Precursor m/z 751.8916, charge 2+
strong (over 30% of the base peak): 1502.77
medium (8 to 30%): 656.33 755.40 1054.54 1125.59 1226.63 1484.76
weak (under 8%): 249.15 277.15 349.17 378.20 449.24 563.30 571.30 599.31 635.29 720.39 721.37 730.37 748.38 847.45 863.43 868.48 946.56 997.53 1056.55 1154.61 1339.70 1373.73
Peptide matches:
- YLTAGELVGHLSDK	confident
PTMs: none
Calculated mass: 1501.7777 Da
Cleavages seen: 10 of 13
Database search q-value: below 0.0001
Protein match: Uncharacterized protein (PDIGIT_LOCUS13773, A0A9W4UTS6)
Protein's organism: Periconia digitata
Observed mass: 1501.769 Da
Matched peaks: y3 349.17 | y5 599.31 | y6 656.33 | y7 755.40 | y8 868.48 | y9 997.53 | y10 1054.54 | y11 1125.59 | y11 2+ 563.30 | y12 1226.63 | y13 1339.70 | b2 277.15 | b3 378.20 | b4 449.24 | b6 635.29 | b7 748.38 | b8 847.45 | b11 1154.61 | b7-H2O 730.37 | a2 249.15 | a7 720.39 | p 1502.77

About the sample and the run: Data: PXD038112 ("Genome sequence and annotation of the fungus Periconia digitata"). Species of origin: Periconia digitata. Experimental condition: strain: Y3 (CNCM I-4278); material: mycelium. The proteins had been digested by trypsin. The data come from timsTOF Pro.